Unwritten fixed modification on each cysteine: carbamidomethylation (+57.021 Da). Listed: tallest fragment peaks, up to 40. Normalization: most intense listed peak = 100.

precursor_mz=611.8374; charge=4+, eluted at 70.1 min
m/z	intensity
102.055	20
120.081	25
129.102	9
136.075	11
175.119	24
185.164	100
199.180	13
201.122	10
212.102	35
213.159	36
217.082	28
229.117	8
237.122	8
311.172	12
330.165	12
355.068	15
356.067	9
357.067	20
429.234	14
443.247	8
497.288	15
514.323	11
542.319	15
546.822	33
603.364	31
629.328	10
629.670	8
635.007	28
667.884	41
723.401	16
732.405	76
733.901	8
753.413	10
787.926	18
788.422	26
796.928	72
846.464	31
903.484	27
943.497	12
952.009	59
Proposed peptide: LVTDLPNVQ[Deamidated]EEIVNIHNALRR
Confidence: firm
Runners-up: none
Modifications: deamidation on Q9
Elemental formula: C106H178N32O34
Taxon: Homo sapiens
Measured neutral mass: 2443.320 Da
Order not shown by the fragments: L1-V2, T3-D4, N14-R20
Marked peaks:
102.055	20	immonium E
120.081	25	unassigned
129.102	9	unassigned
136.075	11	unassigned
175.119	24	y1
185.164	100	a2
199.180	13	unassigned
201.122	10	internal-VT
212.102	35	internal-PN
213.159	36	b2
217.082	28	internal-TD
229.117	8	internal-DL
237.122	8	unassigned
311.172	12	internal-PNV
330.165	12	internal-TDL
355.068	15	unassigned
356.067	9	unassigned
357.067	20	unassigned
429.234	14	b4
443.247	8	unassigned
497.288	15	y8^2
514.323	11	a5
542.319	15	b5
546.822	33	y9^2
603.364	31	y10^2
629.328	10	unassigned
629.670	8	unassigned
635.007	28	y16^3
667.884	41	y11^2
723.401	16	y12-18^2
732.405	76	y12^2
733.901	8	unassigned
753.413	10	b7
787.926	18	y13-18^2
788.422	26	y13-17^2
796.928	72	y13^2
846.464	31	y14^2
903.484	27	y15^2
943.497	12	y16-17^2
952.009	59	y16^2

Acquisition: Species: Homo sapiens. Recorded for this sample: material: ejaculated spermatozoa. The digesting enzyme was trypsin. MS2 fragmentation method: HCD.